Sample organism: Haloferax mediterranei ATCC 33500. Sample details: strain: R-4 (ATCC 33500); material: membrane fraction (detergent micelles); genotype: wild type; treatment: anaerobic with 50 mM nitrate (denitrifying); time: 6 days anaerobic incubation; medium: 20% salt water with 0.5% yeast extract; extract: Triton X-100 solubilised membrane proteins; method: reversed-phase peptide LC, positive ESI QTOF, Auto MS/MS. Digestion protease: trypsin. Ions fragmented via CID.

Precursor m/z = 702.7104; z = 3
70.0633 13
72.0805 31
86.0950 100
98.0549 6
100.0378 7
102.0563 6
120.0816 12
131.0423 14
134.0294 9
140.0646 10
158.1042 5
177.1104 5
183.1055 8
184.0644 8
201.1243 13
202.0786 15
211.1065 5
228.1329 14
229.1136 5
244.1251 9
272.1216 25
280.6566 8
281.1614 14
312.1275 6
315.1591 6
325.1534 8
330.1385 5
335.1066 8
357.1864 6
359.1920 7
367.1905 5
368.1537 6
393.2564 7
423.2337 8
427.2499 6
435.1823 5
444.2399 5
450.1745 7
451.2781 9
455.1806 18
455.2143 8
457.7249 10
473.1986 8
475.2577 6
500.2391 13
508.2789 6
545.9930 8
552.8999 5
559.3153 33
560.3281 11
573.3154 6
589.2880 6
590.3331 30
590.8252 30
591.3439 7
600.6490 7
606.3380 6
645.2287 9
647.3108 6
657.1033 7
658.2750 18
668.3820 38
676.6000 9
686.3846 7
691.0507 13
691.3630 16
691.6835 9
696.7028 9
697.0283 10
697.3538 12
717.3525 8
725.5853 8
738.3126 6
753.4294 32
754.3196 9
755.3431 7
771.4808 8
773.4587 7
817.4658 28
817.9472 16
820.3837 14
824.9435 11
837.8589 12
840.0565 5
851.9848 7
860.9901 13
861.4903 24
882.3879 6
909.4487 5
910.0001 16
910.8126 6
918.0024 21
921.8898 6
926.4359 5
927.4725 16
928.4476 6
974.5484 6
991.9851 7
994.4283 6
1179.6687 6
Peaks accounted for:
m/z 559.3153: y5
m/z 771.4808: y7 +VL
m/z 1179.6687: y11
m/z 590.3331: y11^2+
m/z 668.3820: y12^2+ +R
m/z 753.4294: y14^2+ +GL
m/z 817.4658: y15^2+ +Q
m/z 860.9901: y16^2+ +S
m/z 918.0024: y17^2+ +N
m/z 974.5484: y18^2+ +L
m/z 272.1216: b2 +[Carbamyl]-DL
m/z 473.1986: b4 +NS
m/z 658.2750: b6 +QG
m/z 927.4725: b8 +LR
m/z 851.9848: y16-18^2+
m/z 368.1537: b3-18
m/z 455.1806: b4-18
m/z 754.3196: b7-17
m/z 909.4487: b8-18
m/z 131.0423: a1
m/z 244.1251: a2
m/z 696.7028: prec-18^3+
m/z 697.0283: prec-17^3+
m/z 202.0786: int NS
m/z 228.1329: int LN
m/z 312.1275: int NSQ-18
m/z 330.1385: int NSQ
m/z 427.2499: int VDVL
m/z 70.0633: Imm-P
m/z 72.0805: Imm-V
m/z 86.0950: Imm-L/I
m/z 861.4903: y16^2+ isotope
ID: [Carbamyl]-DLNSQGLRPPVDVLPSLSR
Assignment confidence: 80%
Competing matches: n/a